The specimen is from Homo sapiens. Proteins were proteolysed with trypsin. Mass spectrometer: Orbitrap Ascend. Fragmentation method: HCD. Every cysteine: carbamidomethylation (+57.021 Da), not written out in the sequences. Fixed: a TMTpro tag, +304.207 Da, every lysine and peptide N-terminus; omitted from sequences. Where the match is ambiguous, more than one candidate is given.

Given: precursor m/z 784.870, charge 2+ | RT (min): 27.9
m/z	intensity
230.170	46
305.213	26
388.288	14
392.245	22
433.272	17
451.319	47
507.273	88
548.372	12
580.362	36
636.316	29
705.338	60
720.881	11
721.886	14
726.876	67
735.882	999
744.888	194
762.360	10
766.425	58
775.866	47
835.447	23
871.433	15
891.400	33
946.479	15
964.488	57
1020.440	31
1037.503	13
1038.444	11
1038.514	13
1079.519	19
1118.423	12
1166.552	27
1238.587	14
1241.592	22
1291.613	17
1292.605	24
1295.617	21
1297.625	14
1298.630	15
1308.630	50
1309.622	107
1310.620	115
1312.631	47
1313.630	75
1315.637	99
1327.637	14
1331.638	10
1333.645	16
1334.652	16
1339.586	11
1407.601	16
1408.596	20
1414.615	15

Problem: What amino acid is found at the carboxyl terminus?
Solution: Lysine, i.e. K.

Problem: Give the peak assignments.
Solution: 305.213 -> whole tag, 392.245 -> b1, 451.319 -> y1, 507.273 -> b2, 580.362 -> y2, 636.316 -> b3, 705.338 -> b4-H3PO4, 735.882 -> prec-H3PO4++, 762.360 -> b5-H3PO4, 766.425 -> y4, 775.866 -> prec-H2O++, 835.447 -> y5-H3PO4, 891.400 -> b6-H3PO4, 964.488 -> y6-H3PO4, 1020.440 -> b7-H3PO4, 1079.519 -> y7-H3PO4, 1118.423 -> b7

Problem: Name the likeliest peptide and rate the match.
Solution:
- SDES(ph)GEEK, 0.99

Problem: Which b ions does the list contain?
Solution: b1, b2, b3 and b7.

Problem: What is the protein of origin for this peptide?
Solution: La-related protein 1 (LARP1, Q6PKG0), residues 225 to 232.

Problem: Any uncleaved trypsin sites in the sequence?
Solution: No, none.

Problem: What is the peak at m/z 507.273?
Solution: m/z: 507.273 | Ion: b2 | Description: the first 2 residues (SD), charge 1+